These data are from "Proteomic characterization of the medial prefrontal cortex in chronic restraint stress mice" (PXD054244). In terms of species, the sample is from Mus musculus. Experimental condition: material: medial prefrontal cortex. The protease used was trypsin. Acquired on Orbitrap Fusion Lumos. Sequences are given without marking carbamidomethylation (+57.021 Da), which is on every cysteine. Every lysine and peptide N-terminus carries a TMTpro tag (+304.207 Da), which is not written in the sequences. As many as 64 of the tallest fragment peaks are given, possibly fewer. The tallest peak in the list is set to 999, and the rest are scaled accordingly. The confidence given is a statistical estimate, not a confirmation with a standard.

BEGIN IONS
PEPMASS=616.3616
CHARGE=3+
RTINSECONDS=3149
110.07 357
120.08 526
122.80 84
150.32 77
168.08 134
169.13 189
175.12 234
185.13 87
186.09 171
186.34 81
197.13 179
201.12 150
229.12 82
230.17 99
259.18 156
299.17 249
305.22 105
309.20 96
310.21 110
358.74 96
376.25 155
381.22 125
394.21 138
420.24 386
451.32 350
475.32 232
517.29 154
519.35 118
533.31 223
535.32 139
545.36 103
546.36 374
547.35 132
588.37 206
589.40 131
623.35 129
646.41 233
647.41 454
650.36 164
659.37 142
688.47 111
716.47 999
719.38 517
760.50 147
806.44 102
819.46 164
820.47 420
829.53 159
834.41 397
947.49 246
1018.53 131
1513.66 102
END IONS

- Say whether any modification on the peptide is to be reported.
  Nope.

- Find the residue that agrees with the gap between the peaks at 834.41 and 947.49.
  The residue mass of leucine or isoleucine (L/I) is 113.08, which matches the gap of 113.08.

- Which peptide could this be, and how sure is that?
  AVAAVLALDGESTLGR, confident, 99%

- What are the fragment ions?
  175.12: y1
305.22: tag ion
376.25: b1
475.32: b2
533.31: y5
546.36: b3
688.47: a5
716.47: b5
719.38: y7
834.41: y8
947.49: y9
1018.53: y10